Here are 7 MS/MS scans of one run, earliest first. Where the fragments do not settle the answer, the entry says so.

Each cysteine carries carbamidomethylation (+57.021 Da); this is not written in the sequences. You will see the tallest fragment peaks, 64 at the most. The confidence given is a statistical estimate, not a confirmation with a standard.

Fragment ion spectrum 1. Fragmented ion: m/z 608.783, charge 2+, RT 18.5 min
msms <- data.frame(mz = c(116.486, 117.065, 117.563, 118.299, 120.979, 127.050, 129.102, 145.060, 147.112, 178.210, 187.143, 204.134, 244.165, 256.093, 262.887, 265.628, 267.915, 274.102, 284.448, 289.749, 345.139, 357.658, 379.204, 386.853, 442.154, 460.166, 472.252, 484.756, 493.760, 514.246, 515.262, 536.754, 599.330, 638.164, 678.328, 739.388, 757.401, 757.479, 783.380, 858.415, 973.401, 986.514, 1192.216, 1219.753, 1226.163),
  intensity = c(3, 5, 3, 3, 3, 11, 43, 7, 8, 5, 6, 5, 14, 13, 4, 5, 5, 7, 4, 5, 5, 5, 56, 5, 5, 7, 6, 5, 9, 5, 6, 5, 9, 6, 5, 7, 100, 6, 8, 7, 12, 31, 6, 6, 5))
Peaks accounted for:
m/z 117.065: a2
m/z 127.050: b2-18
m/z 129.102: y1-18
m/z 145.060: b2
m/z 147.112: y1
m/z 244.165: y2
m/z 256.093: b3-18
m/z 274.102: b3
m/z 345.139: b4
m/z 379.204: y6^2
m/z 442.154: b5-18
m/z 460.166: b5
m/z 536.754: y9^2
m/z 757.401: y6
m/z 973.401: b9
Ranking: {"GSEADPRPM[Dioxidation]PK": "80%"}

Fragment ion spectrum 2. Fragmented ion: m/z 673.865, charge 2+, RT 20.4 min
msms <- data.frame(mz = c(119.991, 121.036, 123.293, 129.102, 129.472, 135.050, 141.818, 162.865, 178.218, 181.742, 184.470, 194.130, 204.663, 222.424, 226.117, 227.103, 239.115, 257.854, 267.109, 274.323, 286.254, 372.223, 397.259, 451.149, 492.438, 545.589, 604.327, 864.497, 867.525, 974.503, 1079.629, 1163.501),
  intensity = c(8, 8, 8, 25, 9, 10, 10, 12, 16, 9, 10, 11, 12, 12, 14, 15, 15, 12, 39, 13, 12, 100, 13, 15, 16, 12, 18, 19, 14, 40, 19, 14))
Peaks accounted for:
m/z 129.102: y1-18
m/z 226.117: PGA internal
m/z 239.115: a2
m/z 267.109: b2
m/z 372.223: y4
m/z 864.497: y8
m/z 974.503: b8
m/z 1079.629: y10
Ranking: {"HESKEHILPGAK isolated at M+1": "65%"}

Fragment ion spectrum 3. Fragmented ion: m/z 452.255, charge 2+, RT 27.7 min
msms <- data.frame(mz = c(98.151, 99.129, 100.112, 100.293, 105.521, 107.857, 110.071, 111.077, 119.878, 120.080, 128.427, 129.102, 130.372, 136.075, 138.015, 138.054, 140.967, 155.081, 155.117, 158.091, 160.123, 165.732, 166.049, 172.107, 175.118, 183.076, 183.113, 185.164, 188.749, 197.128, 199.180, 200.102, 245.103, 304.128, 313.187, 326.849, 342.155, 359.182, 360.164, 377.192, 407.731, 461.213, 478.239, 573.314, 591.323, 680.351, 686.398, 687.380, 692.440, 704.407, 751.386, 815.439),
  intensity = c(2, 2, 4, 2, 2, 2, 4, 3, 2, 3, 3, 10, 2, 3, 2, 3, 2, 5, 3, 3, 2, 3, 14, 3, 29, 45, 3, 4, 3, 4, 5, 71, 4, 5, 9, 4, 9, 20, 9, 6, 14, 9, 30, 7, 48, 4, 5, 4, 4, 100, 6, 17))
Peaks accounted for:
m/z 158.091: y1-17
m/z 172.107: a2
m/z 175.118: y1
m/z 183.076: b2-17
m/z 200.102: b2
m/z 304.128: TW[Oxidation] internal
m/z 313.187: b3
m/z 359.182: y2-18
m/z 360.164: y2-17
m/z 377.192: y2
m/z 407.731: y6-18^2
m/z 461.213: y3-17
m/z 478.239: y3
m/z 573.314: y4-18
m/z 591.323: y4
m/z 686.398: y5-18
m/z 687.380: y5-17
m/z 704.407: y5
m/z 815.439: y6-17
Ranking: {"AQLLTW[Oxidation]R": "90%"}
Modified residues: oxidation on W6 | Calculated mass: 902.4974 Da | Cleavages seen: 5 of 6

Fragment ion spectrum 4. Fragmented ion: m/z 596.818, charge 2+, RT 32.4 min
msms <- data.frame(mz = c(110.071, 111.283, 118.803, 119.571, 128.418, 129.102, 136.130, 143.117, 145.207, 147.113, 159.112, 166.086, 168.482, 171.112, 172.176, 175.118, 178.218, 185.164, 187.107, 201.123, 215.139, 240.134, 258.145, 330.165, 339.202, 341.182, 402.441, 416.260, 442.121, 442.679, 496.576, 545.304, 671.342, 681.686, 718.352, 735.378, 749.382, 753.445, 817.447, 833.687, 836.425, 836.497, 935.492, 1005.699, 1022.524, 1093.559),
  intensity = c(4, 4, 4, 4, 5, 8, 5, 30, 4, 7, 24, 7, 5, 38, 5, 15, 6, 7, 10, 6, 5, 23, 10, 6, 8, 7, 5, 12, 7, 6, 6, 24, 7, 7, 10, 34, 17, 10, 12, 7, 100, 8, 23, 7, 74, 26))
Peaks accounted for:
m/z 143.117: a2
m/z 159.112: SV-28 internal
m/z 171.112: b2
m/z 175.118: y1
m/z 187.107: SV internal
m/z 201.123: VT internal
m/z 240.134: b3-18
m/z 258.145: b3
m/z 339.202: b4-18
m/z 416.260: y3
m/z 545.304: y4
m/z 718.352: y5-17
m/z 735.378: y5
m/z 836.425: y6
m/z 935.492: y7
m/z 1022.524: y8
m/z 1093.559: y9
Ranking: {"VASVTW[Trp->Kynurenin]EQIR": "90%"}
Modified residues: oxidation to kynurenine on W6 | Calculated mass: 1191.6248 Da | Cleavages seen: 8 of 9

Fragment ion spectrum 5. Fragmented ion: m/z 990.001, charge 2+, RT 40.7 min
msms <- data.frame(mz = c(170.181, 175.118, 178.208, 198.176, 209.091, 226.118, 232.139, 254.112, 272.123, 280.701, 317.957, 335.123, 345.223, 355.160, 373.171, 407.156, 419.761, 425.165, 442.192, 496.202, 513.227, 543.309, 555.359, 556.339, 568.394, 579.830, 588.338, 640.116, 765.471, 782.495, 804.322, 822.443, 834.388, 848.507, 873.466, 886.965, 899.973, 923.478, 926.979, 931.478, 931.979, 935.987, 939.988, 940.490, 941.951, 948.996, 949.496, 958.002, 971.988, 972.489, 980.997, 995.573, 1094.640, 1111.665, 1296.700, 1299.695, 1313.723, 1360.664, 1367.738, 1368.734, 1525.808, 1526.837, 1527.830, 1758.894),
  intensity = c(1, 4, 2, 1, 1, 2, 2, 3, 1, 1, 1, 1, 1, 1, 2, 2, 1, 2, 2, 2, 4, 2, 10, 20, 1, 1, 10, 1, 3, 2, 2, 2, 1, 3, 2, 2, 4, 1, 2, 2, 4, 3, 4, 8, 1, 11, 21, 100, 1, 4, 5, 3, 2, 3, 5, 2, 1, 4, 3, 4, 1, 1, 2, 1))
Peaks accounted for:
m/z 175.118: y1
m/z 232.139: y2
m/z 254.112: b2-18
m/z 272.123: b2
m/z 345.223: y3
m/z 355.160: b3-18
m/z 373.171: b3
m/z 442.192: b4-18
m/z 513.227: b5-18
m/z 555.359: y5
m/z 556.339: y10-64^2
m/z 588.338: y10^2
m/z 765.471: y7-17
m/z 782.495: y7
m/z 958.002: parent-64^2
m/z 980.997: parent-18^2
m/z 1111.665: y10-64
m/z 1313.723: y12-64
Ranking: {"[Acetyl]-QTTSAASDVFM[Oxidation]ARPILGR": "40%"}

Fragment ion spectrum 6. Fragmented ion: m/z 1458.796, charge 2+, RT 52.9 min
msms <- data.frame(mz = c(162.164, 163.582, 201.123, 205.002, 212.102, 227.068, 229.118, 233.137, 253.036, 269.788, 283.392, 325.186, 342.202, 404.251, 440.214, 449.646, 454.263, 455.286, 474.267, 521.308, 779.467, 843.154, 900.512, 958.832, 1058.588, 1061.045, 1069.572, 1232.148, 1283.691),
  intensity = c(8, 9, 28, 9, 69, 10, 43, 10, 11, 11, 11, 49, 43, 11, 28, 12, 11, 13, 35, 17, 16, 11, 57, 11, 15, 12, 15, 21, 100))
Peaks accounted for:
m/z 201.123: a2
m/z 212.102: PN internal
m/z 229.118: b2
m/z 325.186: IPN internal
m/z 342.202: b3
m/z 404.251: y4
m/z 454.263: PVSGI internal
m/z 455.286: b4
m/z 521.308: PNIPV internal
m/z 779.467: b7
m/z 900.512: y9
m/z 1058.588: y11
m/z 1283.691: y14
Ranking: {"DLLIPNIPVSGINGTGAPGASAPTLNAGTVK isolated at M+1": "85%", "DLLIPNIPVSGIN[Deamidated]GTGAPGASAPTLNAGTVK": "5%"}
Either deamidation, or the instrument picked a heavier isotope.
Modified residues: none | Calculated mass: 2914.5764 Da | Cleavages seen: 8 of 30

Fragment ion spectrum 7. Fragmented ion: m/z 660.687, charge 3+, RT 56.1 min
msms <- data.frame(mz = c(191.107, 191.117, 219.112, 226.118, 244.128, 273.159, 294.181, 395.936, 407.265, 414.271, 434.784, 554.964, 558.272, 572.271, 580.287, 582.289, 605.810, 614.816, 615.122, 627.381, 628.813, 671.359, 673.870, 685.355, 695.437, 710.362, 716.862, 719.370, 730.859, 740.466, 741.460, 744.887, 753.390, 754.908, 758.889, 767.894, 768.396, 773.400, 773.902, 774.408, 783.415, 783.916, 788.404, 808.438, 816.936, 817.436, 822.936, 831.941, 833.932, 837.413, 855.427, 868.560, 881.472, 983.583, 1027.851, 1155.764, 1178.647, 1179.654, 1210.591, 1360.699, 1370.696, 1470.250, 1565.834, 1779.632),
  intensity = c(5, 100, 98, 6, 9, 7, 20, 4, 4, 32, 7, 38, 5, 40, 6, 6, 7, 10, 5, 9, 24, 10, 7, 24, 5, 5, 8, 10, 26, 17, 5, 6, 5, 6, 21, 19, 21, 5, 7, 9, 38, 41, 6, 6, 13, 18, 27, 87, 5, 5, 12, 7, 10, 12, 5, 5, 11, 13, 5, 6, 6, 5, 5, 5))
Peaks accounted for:
m/z 191.117: a2
m/z 219.112: b2
m/z 294.181: y2
m/z 407.265: y3
m/z 554.964: y16^3
m/z 673.870: y12-18^2
m/z 754.908: y14^2
m/z 774.408: y15-18^2
m/z 783.415: y15^2
m/z 783.916: y15^2 13C
m/z 822.936: y16-18^2
m/z 831.941: y16^2
m/z 837.413: y7-18
m/z 855.427: y7
m/z 881.472: y17^2
m/z 1178.647: y10
m/z 1179.654: y10 13C
m/z 1565.834: y15
Ranking: {"AFVPGGSSVPILPAELIFK plus a calcium ion in place of two protons (+37.947 Da), site not determined": "40%"}

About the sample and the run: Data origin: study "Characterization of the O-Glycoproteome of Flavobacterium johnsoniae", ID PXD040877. In terms of species, the sample is from Flavobacterium johnsoniae UW101. enzyme=trypsin. Acquired on Orbitrap Fusion Lumos.